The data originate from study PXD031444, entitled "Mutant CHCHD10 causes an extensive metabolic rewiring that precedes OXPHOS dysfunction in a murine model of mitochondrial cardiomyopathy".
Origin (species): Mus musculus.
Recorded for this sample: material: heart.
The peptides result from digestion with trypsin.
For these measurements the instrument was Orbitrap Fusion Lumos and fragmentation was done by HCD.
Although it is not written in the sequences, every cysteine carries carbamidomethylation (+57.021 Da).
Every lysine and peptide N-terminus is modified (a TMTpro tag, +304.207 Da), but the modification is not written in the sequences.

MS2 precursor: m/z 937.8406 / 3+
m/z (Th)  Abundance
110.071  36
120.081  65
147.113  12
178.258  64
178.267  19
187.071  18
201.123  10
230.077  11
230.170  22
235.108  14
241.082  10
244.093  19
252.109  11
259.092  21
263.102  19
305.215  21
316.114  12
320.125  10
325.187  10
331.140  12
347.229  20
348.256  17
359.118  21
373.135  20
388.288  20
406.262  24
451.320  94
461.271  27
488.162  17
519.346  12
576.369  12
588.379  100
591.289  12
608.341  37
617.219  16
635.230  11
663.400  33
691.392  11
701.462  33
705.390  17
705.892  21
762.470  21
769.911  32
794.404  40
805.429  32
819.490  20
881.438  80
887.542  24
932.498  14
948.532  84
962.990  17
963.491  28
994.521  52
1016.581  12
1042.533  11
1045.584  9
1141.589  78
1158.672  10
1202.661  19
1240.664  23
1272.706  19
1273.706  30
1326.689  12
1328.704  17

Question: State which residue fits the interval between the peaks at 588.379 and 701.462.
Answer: Observed difference: 113.083. Matching residue: leucine or isoleucine (L/I). Residue mass: 113.084.

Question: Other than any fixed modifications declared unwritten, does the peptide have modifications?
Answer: None.

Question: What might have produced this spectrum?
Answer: TLGSVGEPINHEAWEWLHK [99%]

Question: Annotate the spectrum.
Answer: y1+ = 451.320 | y2+ = 588.379 | y3+ = 701.462 | y4+ = 887.542 | y5+ = 1016.581 | y6+ = 1202.661 | y7+ = 1273.706 | y12++ = 932.498 | b1+ = 406.262 | b2+ = 519.346 | b3+ = 576.369 | b4+ = 663.400 | b5+ = 762.470 | b6+ = 819.490 | b7+ = 948.532 | b8+ = 1045.584 | b9+ = 1158.672 | b10+ = 1272.706 | b11++ = 705.390 | b12++ = 769.911 | b13++ = 805.429 | b15++ = 962.990 | GE internal = 187.071 | NH internal = 252.109 | PIN internal = 325.187 | PINHE internal = 591.289 | imm H = 110.071 | whole tag = 305.215 | b11++ M+1 = 705.892 | b15++ M+1 = 963.491

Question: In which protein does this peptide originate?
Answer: Acetyl-coenzyme A synthetase 2-like, mitochondrial (Acss1, Q99NB1), residues 405 to 423.